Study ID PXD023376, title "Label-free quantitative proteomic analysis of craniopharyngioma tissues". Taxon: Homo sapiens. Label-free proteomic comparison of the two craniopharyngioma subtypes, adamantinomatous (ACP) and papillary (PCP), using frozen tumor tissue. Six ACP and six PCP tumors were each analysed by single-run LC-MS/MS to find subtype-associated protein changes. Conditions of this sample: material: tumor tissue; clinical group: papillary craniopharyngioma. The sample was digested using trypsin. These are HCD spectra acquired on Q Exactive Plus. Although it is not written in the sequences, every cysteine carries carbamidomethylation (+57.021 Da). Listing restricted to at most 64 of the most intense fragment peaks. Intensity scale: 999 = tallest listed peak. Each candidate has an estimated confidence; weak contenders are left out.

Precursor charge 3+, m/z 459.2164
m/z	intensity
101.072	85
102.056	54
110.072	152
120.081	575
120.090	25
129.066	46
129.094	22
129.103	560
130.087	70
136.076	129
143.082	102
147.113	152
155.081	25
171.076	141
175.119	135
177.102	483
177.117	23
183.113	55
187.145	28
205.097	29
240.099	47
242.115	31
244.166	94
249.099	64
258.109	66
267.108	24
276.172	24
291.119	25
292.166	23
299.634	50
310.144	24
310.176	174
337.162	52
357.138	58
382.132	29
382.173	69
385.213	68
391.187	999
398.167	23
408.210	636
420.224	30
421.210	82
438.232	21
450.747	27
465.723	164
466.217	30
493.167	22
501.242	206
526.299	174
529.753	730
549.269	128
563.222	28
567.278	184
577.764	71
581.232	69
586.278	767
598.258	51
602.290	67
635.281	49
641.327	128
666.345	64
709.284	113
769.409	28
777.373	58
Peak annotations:
| m/z | ion |
|---|---|
| 147.11 | y1 |
| 310.18 | y2 |
| 438.23 | y3 |
| 567.28 | y4 |
| 666.35 | y5 |
| 337.16 | b3 |
| 581.23 | b5 |
| 291.12 | b5++ |
| 709.28 | b6 |
| 129.10 | y1-H2O |
| 130.09 | y1-NH3 |
| 292.17 | y2-H2O |
| 420.22 | y3-H2O |
| 421.21 | y3-NH3 |
| 549.27 | y4-H2O |
| 777.37 | y6-NH3 |
| 563.22 | b5-H2O |
| 101.07 | immonium Q |
| 102.06 | immonium E |
| 110.07 | immonium H |
| 136.08 | immonium Y |
What it could be:
1. AQHEDQVEQYK at M+1 0.90
Monoisotopic mass: 1373.6212 Da
Explained intensity: 26%
Backbone bonds with an ion: 7 of 10
Residues whose order the peaks leave open: A1-H3, E4-D5